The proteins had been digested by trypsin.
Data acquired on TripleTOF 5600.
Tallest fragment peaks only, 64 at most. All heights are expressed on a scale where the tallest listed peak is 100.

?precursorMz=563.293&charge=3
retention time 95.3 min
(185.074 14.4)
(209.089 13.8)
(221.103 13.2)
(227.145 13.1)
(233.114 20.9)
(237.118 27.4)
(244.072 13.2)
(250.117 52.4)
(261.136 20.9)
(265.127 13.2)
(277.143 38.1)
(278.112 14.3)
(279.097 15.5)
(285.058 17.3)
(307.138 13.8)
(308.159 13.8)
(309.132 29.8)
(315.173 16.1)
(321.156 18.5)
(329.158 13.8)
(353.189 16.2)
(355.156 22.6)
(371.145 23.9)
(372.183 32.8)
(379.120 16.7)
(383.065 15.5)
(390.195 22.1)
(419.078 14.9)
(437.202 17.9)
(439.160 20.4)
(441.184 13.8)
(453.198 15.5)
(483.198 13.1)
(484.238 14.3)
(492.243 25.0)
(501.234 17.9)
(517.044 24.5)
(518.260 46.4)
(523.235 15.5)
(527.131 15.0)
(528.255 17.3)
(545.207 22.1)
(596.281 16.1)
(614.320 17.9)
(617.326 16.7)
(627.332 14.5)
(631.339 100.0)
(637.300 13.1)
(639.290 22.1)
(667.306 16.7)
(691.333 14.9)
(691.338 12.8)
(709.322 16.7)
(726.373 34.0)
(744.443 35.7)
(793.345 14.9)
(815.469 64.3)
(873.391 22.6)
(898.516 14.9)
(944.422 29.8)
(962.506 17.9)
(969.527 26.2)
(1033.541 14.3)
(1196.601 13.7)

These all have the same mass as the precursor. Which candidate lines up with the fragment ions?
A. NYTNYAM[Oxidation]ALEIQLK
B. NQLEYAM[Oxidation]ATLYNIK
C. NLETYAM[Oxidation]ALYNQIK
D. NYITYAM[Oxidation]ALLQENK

Choice D (NYITYAM[Oxidation]ALLQENK). Tally of matched b and y ions: 1 for A, 0 for B, 0 for C and 11 for D.

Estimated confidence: 99%
Ion assignments:
| m/z | ion |
|---|---|
| 250.12 | a2 |
| 278.11 | b2 |
| 372.18 | y3-H2O |
| 390.20 | y3 |
| 492.24 | b4 |
| 501.23 | y4-NH3 |
| 518.26 | y4 |
| 614.32 | y5-NH3 |
| 631.34 | y5 |
| 637.30 | b5-H2O |
| 709.32 | b6-NH3 |
| 815.47 | y7 |
| 873.39 | b7 |
| 944.42 | b8 |
| 962.51 | y8 |
| 1033.54 | y9 |
| 1196.60 | y10 |